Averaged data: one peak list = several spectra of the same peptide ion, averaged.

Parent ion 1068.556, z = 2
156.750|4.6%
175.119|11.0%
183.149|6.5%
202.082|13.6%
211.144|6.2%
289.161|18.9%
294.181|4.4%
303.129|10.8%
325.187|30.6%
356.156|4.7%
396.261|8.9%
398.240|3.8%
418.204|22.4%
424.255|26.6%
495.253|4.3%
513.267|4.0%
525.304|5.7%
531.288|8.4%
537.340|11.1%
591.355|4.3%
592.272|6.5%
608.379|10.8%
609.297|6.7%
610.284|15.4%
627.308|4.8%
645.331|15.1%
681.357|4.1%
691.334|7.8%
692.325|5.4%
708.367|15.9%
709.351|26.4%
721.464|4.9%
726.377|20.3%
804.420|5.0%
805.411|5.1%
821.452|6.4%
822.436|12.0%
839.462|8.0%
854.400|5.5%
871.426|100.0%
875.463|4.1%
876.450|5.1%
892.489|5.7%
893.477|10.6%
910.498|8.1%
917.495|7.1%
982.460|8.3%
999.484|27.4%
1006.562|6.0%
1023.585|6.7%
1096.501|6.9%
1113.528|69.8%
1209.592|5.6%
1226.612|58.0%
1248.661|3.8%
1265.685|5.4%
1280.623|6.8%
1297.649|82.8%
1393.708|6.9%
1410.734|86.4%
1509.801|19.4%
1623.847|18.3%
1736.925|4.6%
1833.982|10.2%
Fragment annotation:
- 175.119: y1
- 289.161: y2
- 418.204: y3
- 531.288: y4
- 645.331: y5
- 871.426: y7
- 999.484: y8
- 1113.528: y9
- 1226.612: y10
- 1297.649: y11
- 1410.734: y12
- 1509.801: y13
- 1623.847: y14
- 1736.925: y15
- 1833.982: y16
- 917.495: y16++
- 202.082: b2
- 303.129: b3
- 513.267: b5
- 627.308: b6
- 726.377: b7
- 839.462: b8
- 910.498: b9
- 1023.585: b10
- 1265.685: b12
- 854.400: y7-NH3
- 982.460: y8-NH3
- 1096.501: y9-NH3
- 1209.592: y10-NH3
- 1280.623: y11-NH3
- 1393.708: y12-NH3
- 495.253: b5-H2O
- 609.297: b6-H2O
- 610.284: b6-NH3
- 708.367: b7-H2O
- 709.351: b7-NH3
- 821.452: b8-H2O
- 822.436: b8-NH3
- 892.489: b9-H2O
- 893.477: b9-NH3
- 1006.562: b10-NH3
- 1248.661: b12-NH3
- 183.149: internal-PL-CO
- 211.144: internal-PL
- 325.187: internal-PLN
- 398.240: internal-NVLA
- 424.255: internal-PLNV
- 537.340: internal-PLNVL
- 608.379: internal-PLNVLA
Possible sequences:
* SNTPLNVLALNQPENIENR (confidence 0.99)
Mods: none
Calculated mass: 2135.0971 Da
Bond coverage: 16 of 18
Taxon: Escherichia coli

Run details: The sample is from Escherichia coli. The fragmentation method was HCD.